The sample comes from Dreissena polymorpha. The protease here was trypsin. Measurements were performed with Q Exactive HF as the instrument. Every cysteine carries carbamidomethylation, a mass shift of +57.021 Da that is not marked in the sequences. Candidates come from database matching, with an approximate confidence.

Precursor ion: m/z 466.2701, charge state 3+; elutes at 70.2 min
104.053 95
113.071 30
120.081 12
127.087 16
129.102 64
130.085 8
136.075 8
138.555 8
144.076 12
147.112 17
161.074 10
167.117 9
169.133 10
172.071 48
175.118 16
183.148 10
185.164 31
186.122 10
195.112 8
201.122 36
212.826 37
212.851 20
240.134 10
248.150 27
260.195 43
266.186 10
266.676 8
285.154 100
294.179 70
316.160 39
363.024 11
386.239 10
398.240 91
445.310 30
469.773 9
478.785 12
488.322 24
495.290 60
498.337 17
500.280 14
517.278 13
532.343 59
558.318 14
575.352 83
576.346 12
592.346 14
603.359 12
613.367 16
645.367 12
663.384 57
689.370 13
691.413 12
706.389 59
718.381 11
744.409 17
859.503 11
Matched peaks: y1 +K at 147.112, y2 +L at 260.195, y4 +GK[Carbamyl] at 488.322, y5 +S at 575.352, y6 +M at 706.389, y9++ +PPV at 500.280, y11++ +IL at 613.367, b2 +NG at 172.071, b3 +I at 285.154, b4 +L at 398.240, b5 +P at 495.290, b6 +P at 592.346, b7 +V at 691.413, y1-H2O at 129.102, y1-NH3 at 130.085, y5-NH3 at 558.318, y6-NH3 at 689.370, a2 at 144.076, PP-CO internal at 167.117, PP internal at 195.112, PPV internal at 294.179, SGK[Carbamyl] internal at 316.160, Imm-M at 104.053
Peptide: NGILPPVMSGK[Carbamyl]LK
P(correct): 80%
Measured neutral mass: 1395.788 Da